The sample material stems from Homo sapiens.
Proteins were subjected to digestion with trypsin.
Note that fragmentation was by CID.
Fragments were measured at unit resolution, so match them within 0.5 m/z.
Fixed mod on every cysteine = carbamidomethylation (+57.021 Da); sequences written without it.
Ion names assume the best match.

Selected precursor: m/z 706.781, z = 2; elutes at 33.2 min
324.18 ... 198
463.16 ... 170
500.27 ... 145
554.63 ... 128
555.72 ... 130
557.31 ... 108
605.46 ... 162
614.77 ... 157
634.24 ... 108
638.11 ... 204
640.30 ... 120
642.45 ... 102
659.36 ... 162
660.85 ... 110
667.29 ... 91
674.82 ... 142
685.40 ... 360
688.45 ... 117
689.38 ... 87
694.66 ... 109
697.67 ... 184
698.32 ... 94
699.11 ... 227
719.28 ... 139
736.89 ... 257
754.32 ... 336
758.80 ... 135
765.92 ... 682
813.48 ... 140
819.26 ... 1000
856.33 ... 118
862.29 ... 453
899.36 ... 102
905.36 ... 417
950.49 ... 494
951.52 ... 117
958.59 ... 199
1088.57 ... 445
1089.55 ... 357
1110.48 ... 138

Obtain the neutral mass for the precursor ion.
Neutral mass: 1411.547 Da; formula: (m/z − 1.00728) × 2.

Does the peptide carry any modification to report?
Yes, the peptide has carbamylation on the N-terminus and oxidation on M9.

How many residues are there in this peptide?
11 amino acid residues.

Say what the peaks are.
667.29,y5
754.32,y6 +S
950.49,y8 +PV
1110.48,y9 +C
555.72,y9(2+)
605.46,y10(2+) +V
463.16,b3 +[Carbamyl]-CVC
659.36,b5 +PV
697.67,parent-18(2+)
951.52,y8 13C

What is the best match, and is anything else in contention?
[Carbamyl]-CVCPVSNAM[Oxidation]CR - 0.85

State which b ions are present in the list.
b3 and b5.

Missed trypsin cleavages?
No missed cleavages.